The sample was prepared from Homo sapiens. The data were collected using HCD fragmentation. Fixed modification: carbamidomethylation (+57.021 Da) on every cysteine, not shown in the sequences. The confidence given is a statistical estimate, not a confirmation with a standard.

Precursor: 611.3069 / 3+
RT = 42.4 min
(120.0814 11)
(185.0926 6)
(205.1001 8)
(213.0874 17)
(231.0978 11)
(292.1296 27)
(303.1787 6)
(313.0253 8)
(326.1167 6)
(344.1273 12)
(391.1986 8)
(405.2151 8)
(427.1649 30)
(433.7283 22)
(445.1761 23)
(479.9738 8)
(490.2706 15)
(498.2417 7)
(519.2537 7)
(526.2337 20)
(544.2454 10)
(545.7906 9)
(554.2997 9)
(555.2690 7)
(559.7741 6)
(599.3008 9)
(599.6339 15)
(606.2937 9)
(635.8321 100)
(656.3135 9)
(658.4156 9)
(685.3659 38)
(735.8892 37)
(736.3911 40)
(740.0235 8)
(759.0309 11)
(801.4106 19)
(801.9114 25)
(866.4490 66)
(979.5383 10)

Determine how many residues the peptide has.
15 residues in total.

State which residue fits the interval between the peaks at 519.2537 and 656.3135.
Gap 137.0598: histidine (H), residue mass 137.0589.

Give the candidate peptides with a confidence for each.
ETMTVYQIPIHSEQR - 99%

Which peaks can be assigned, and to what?
| m/z | ion |
|---|---|
| 303.18 | y2 |
| 519.25 | y4 |
| 656.31 | y5 |
| 866.45 | y7 |
| 433.73 | y7^2 |
| 979.54 | y8 |
| 490.27 | y8^2 |
| 554.30 | y9^2 |
| 635.83 | y10^2 |
| 685.37 | y11^2 |
| 735.89 | y12^2 |
| 801.41 | y13^2 |
| 231.10 | b2 |
| 545.79 | y9-NH3^2 |
| 213.09 | b2-H2O |
| 344.13 | b3-H2O |
| 445.18 | b4-H2O |
| 544.25 | b5-H2O |
| 292.13 | int YQ |
| 391.20 | int VYQ |
| 405.22 | int YQI |
| 736.39 | y12^2 isotope |
| 801.91 | y13^2 isotope |